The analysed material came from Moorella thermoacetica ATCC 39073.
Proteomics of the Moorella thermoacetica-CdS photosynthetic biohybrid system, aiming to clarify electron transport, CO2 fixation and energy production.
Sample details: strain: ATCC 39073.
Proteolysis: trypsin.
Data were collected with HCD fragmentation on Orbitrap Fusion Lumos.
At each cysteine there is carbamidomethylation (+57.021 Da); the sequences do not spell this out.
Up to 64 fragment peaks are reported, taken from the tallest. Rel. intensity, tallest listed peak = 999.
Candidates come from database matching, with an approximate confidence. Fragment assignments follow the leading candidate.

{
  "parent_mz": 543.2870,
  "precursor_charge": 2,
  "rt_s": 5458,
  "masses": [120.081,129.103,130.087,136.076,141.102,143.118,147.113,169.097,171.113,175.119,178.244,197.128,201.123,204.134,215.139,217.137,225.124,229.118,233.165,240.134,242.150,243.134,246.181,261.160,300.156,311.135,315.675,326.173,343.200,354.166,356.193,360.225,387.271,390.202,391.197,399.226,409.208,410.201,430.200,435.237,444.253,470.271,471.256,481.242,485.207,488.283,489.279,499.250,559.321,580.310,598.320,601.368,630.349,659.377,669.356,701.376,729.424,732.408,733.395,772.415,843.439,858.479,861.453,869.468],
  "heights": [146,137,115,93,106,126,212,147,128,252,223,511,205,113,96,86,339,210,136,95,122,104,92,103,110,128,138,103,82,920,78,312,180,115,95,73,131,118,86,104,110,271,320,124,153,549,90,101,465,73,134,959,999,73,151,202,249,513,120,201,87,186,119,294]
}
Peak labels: 147.113 -> y1 | 246.181 -> y2 | 360.225 -> y3 | 488.283 -> y4 | 601.368 -> y5 | 732.408 -> y6 | 861.453 -> y7 | 225.124 -> b2 | 354.166 -> b3 | 485.207 -> b4 | 129.103 -> y1-H2O | 130.087 -> y1-NH3 | 343.200 -> y3-NH3 | 470.271 -> y4-H2O | 471.256 -> y4-NH3 | 843.439 -> y7-H2O | 197.128 -> a2 | 326.173 -> a3 | 215.139 -> internal LE-CO | 242.150 -> internal LQ | 243.134 -> internal LE | 356.193 -> internal LQN
Possible identities:
* (-17.03)-QLEMLQNVK, confident, 99%
Modified residues: cyclisation to pyroglutamate on the N-terminus; Chemical formula: C47H80N12O15S; Matched intensity: 47%; Bonds covered: 7 of 8; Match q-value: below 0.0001; Residues the ladder does not order: Q1-L2